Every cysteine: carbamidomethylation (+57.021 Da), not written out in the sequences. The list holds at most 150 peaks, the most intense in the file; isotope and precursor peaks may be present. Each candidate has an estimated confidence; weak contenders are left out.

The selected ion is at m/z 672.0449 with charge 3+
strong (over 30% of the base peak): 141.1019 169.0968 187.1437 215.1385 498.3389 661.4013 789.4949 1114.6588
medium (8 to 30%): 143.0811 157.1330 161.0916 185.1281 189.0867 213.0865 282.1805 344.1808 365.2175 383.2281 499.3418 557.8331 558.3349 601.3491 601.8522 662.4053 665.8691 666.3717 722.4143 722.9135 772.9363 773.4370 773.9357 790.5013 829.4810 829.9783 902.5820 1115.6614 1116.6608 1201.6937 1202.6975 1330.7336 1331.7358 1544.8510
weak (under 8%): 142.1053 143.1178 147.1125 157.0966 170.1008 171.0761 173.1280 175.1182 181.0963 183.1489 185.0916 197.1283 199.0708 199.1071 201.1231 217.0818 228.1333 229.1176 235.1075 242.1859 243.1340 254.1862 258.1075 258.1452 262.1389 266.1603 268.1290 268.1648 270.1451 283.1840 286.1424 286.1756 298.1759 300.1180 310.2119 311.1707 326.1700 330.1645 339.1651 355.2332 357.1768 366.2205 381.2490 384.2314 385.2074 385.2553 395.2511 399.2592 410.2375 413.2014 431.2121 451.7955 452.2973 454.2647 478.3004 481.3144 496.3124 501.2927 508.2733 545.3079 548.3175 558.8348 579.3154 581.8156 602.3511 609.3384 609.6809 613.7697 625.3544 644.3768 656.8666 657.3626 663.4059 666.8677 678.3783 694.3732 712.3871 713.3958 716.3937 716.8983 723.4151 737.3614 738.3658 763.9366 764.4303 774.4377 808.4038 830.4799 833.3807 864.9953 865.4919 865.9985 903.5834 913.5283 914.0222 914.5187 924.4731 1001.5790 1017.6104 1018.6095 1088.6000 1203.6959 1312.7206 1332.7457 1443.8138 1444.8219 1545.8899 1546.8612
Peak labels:
| m/z | ion |
|---|---|
| 498.3389 | y4 |
| 661.4013 | y5 |
| 789.4949 | y6 |
| 395.2511 | y6^2 |
| 902.5820 | y7 |
| 451.7955 | y7^2 |
| 1017.6104 | y8 |
| 1114.6588 | y9 |
| 557.8331 | y9^2 |
| 1201.6937 | y10 |
| 601.3491 | y10^2 |
| 1330.7336 | y11 |
| 665.8691 | y11^2 |
| 1443.8138 | y12 |
| 722.4143 | y12^2 |
| 1544.8510 | y13 |
| 772.9363 | y13^2 |
| 829.4810 | y14^2 |
| 864.9953 | y15^2 |
| 913.5283 | y16^2 |
| 189.0867 | b2 |
| 286.1424 | b3 |
| 357.1768 | b4 |
| 481.3144 | y4-NH3 |
| 644.3768 | y5-NH3 |
| 1312.7206 | y11-H2O |
| 656.8666 | y11-H2O^2 |
| 763.9366 | y13-H2O^2 |
| 764.4303 | y13-NH3^2 |
| 171.0761 | b2-H2O |
| 268.1290 | b3-H2O |
| 339.1651 | b4-H2O |
| 161.0916 | a2 |
| 258.1452 | a3 |
| 141.1019 | PA-CO internal |
| 157.0966 | SP-CO internal |
| 157.1330 | AI-CO internal |
| 169.0968 | PA internal |
| 181.0963 | TP-H2O internal |
| 185.0916 | SP internal |
| 185.1281 | AI internal |
| 187.1437 | IT-CO internal |
| 197.1283 | IT-H2O internal |
| 199.0708 | ES-H2O internal |
| 199.1071 | TP internal |
| 201.1231 | DI-CO internal |
| 213.0865 | PD internal |
| 215.1385 | IT internal |
| 217.0818 | ES internal |
| 229.1176 | DI internal |
| 242.1859 | IK internal |
| 243.1340 | LE internal |
| 268.1648 | AIT-H2O internal |
| 270.1451 | TPA internal |
| 282.1805 | PAI internal |
| 286.1756 | AIT internal |
| 300.1180 | SPD internal |
| 326.1700 | PDI internal |
| 330.1645 | LES internal |
| 344.1808 | TLE internal |
| 383.2281 | TPAI internal |
| 399.2592 | AITL internal |
| 413.2014 | SPDI internal |
| 431.2121 | TLES internal |
| 454.2647 | PDIK internal |
| 496.3124 | PAITL internal |
| 625.3544 | PAITLE internal |
| 142.1053 | PA-CO internal isotope |
| 170.1008 | PA internal isotope |
| 283.1840 | PAI internal isotope |
| 384.2314 | TPAI internal isotope |
| 452.2973 | y7^2 isotope |
| 499.3418 | y4 isotope |
| 558.3349 | y9^2 isotope |
| 558.8348 | y9^2 2nd isotope |
| 601.8522 | y10^2 isotope |
| 602.3511 | y10^2 2nd isotope |
| 657.3626 | y11-H2O^2 isotope |
| 662.4053 | y5 isotope |
| 663.4059 | y5 2nd isotope |
| 666.3717 | y11^2 isotope |
| 666.8677 | y11^2 2nd isotope |
| 722.9135 | y12^2 isotope |
| 723.4151 | y12^2 2nd isotope |
| 773.4370 | y13^2 isotope |
| 773.9357 | y13^2 2nd isotope |
| 774.4377 | y13^2 3rd isotope |
| 790.5013 | y6 isotope |
| 829.9783 | y14^2 isotope |
| 830.4799 | y14^2 2nd isotope |
| 865.4919 | y15^2 isotope |
| 865.9985 | y15^2 2nd isotope |
| 903.5834 | y7 isotope |
| 914.0222 | y16^2 isotope |
| 914.5187 | y16^2 2nd isotope |
| 1018.6095 | y8 isotope |
| 1115.6614 | y9 isotope |
| 1116.6608 | y9 2nd isotope |
| 1202.6975 | y10 isotope |
| 1203.6959 | y10 2nd isotope |
| 1331.7358 | y11 isotope |
| 1332.7457 | y11 2nd isotope |
| 1444.8219 | y12 isotope |
Interpretation: STPAITLESPDIKYPLRL
Match confidence: near certain, 99%
PTMs: none | Monoisotopic mass: 2013.1146 Da | Precursor error: -0.9 ppm | Share of listed intensity explained: 87% | Protein's organism: Homo sapiens | Observed mass: 2013.113 Da | Order taken from the database: S1-T2, P15-L18

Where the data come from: Organism: Homo sapiens. The sample: clinical group: rheumatoid arthritis; material: CD8+ T cells; method: LC-MS/MS Q Exactive. The spectra were recorded with HCD fragmentation.